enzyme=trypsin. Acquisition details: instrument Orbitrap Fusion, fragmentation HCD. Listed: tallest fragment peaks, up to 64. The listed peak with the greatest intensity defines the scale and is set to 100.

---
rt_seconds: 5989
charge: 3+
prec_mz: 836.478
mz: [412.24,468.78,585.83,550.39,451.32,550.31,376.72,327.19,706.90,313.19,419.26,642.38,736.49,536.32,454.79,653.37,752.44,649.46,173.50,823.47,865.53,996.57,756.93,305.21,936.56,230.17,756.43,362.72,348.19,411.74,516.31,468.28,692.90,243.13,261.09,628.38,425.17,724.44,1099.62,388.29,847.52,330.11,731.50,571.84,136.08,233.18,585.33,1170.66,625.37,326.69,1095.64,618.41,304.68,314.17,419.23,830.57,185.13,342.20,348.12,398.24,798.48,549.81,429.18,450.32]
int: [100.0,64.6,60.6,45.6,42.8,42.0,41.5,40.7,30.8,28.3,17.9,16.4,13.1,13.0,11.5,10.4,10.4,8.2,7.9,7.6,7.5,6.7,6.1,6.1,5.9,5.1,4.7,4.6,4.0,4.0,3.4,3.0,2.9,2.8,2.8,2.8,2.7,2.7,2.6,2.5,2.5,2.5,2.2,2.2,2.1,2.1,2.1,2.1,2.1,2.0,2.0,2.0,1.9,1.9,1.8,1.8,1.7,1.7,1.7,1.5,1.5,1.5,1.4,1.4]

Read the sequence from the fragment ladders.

Precursor m/z = 836.478, charge = 3+, neutral mass = 2506.412 Da.

y ions, from the C-terminus, starting at water plus a proton (19.018):
y1 451.32: +432.30 = K(+304.21)
y2 550.39: +99.07 = V
y3 649.46: +99.07 = V
y4 736.49: +87.03 = S
y5 865.53: +129.04 = E
y6 996.57: +131.04 = M
y7 1095.64: +99.07 = V
Gap between the last y ion and the whole peptide (MH+): 1411.78 = an unassigned stretch

Starting from a proton (1.007), the b series reads from the N-terminus:
b1 419.26: +418.25 = N with the terminal +304.21
b2 516.31: +97.05 = P
b3 653.37: +137.06 = H
b4 752.44: +99.07 = V
b5 823.47: +71.03 = A
b6 936.56: +113.09 = L/I
b7 1099.62: +163.06 = Y
b8 1170.66: +71.04 = A

From b 1170.66, y 1095.64 and the neutral mass: 242.13 = a gap that could be E + L/I

What the steps support is [TMTpro]-NPHVALYA<242.13>VMESVVK[TMTpro]; they leave the rest open. L is written for L/I.

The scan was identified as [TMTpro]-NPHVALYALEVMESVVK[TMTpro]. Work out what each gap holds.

242.13: LE, 242.127 by calculation
Peptide mass: 2506.411 Da (calculated).

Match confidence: secure, 99%
Fragment ions:
| m/z | ion |
|---|---|
| 136.08 | imm Y |
| 185.13 | internal AL |
| 243.13 | internal LE |
| 261.09 | internal ME |
| 305.21 | tag ion |
| 314.17 | internal ALE |
| 327.19 | b3++ |
| 330.11 | internal MES-H2O |
| 342.20 | internal LEV |
| 348.12 | internal MES |
| 348.19 | internal ALY |
| 376.72 | b4++ |
| 412.24 | b5++ |
| 419.23 | internal ALYA |
| 419.26 | b1 |
| 451.32 | y1 |
| 468.78 | b6++ |
| 516.31 | b2 |
| 550.31 | b7++ |
| 550.39 | y2 |
| 585.83 | b8++ |
| 625.37 | a3 |
| 642.38 | b9++ |
| 649.46 | y3 |
| 653.37 | b3 |
| 706.90 | b10++ |
| 724.44 | a4 |
| 736.49 | y4 |
| 752.44 | b4 |
| 756.43 | b11++ |
| 756.93 | b11++ 13C |
| 823.47 | b5 |
| 847.52 | y5-H2O |
| 865.53 | y5 |
| 936.56 | b6 |
| 996.57 | y6 |
| 1095.64 | y7 |
| 1099.62 | b7 |
| 1170.66 | b8 |